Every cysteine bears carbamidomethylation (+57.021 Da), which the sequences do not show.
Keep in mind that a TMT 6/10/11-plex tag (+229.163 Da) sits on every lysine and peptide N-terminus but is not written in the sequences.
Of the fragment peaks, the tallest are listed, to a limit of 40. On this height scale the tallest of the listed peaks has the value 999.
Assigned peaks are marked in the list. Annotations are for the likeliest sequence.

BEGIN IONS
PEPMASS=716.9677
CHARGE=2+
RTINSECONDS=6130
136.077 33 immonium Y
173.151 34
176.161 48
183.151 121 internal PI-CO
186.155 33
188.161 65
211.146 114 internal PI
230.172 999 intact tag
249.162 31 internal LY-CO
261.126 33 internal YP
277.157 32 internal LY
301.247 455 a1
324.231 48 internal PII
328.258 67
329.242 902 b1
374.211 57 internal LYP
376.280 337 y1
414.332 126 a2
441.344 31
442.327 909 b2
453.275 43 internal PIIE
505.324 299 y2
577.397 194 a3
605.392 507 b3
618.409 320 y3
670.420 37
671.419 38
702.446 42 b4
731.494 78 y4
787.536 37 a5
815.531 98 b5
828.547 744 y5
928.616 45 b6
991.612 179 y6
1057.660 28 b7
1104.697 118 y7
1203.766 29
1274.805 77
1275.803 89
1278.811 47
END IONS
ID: VLYPIIEK
Estimated confidence: 0.99
Mods: only the fixed ones
Elemental formula: C64[13C]8H119N11[15N]2O16
Monoisotopic mass: 1431.9107 Da
Share of listed intensity explained: 92%
Bond coverage: 7 of 7
From protein: Chaperone protein DnaK (dnaK, B8FUN4)
Species: Desulfitobacterium hafniense
Measured neutral mass: 1431.921 Da
Stretches of unproven order: none

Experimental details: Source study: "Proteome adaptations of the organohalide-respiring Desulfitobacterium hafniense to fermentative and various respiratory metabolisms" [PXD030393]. Sample origin: Desulfitobacterium hafniense DCB-2. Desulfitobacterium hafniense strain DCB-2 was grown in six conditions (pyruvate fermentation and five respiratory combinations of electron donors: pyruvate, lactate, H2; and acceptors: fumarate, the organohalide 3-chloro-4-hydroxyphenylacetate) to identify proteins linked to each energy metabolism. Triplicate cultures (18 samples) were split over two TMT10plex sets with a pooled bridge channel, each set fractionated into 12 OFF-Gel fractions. Sample details: strain: DCB-2; material: cells; extract: OFF-Gel peptide fraction; fraction: 07. Proteins were cut into peptides with trypsin. Peptides were fragmented with HCD and the spectra were recorded on Orbitrap Fusion Lumos.